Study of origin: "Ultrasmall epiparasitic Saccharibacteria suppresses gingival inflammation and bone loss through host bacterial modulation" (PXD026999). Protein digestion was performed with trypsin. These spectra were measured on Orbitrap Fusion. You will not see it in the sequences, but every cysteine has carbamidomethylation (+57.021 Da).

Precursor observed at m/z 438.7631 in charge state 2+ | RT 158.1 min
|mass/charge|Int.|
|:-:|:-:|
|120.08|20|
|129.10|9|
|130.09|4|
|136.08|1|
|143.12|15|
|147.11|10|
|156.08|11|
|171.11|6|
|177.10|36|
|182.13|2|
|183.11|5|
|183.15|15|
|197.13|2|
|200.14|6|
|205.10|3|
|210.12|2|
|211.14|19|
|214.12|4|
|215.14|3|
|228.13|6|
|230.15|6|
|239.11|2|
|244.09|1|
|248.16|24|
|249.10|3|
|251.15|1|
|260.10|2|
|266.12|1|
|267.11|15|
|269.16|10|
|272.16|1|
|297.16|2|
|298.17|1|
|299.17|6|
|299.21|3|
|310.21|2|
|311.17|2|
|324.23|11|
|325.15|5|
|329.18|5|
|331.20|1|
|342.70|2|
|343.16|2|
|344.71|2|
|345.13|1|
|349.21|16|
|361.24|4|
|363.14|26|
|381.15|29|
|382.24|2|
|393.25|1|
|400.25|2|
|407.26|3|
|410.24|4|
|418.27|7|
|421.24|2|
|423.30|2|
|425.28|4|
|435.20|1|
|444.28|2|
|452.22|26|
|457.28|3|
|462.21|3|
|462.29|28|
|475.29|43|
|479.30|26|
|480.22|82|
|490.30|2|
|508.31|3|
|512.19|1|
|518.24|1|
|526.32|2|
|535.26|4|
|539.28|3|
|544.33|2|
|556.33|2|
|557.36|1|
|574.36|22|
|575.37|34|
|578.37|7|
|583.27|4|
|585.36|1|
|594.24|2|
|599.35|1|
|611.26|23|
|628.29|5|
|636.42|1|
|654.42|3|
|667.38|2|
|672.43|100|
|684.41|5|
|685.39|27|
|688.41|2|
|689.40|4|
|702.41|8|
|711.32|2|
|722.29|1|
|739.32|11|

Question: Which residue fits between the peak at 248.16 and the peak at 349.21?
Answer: That is a gap of 101.05, so it matches threonine (T) (residue mass 101.05).

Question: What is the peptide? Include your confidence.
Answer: GFPLITTK
Match probability: 0.99

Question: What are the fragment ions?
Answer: y6 at 672.43; a2 at 177.10; y5 at 575.37; y4 at 462.29; y2 at 248.16; F immonium at 120.08; y3 at 349.21; internal PLI at 324.23; y1 at 147.11; y1-18 at 129.10; y2-18 at 230.15; internal PLIT at 425.28; y1-17 at 130.09; b2 at 205.10; y6-18 at 654.42; y4-18 at 444.28; internal PLITT at 526.32; y3-18 at 331.20; y5-18 at 557.36

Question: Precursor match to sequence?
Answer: m/z (calc) = 438.7631; error = 0.0 ppm.